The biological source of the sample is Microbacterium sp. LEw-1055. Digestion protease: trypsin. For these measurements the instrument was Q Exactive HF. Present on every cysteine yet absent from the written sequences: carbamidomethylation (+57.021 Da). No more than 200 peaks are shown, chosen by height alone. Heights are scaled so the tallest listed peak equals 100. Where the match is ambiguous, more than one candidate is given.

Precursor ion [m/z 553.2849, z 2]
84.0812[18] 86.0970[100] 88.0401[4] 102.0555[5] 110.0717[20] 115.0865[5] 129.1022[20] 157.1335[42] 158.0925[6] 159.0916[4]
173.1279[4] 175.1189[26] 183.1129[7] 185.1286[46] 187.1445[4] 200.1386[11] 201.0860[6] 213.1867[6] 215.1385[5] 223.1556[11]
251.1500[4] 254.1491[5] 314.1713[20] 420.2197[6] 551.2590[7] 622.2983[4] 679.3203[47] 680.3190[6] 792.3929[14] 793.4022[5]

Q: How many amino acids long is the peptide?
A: A total of 11 residues.

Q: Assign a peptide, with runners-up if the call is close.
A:
1. LAELGAMASSR - 99%

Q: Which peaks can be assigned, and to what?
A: [(86.0970, "imm. L/I"), (102.0555, "imm. E"), (157.1335, "a2+"), (158.0925, "y1-NH3+"), (175.1189, "y1+"), (185.1286, "b2+"), (201.0860, "int(AE)"), (314.1713, "b3+"), (420.2197, "y4+"), (551.2590, "y5+"), (622.2983, "y6+"), (679.3203, "y7+"), (680.3190, "y7+ isotope")]

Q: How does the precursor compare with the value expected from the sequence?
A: Computed m/z 553.2871, giving -4.1 ppm error.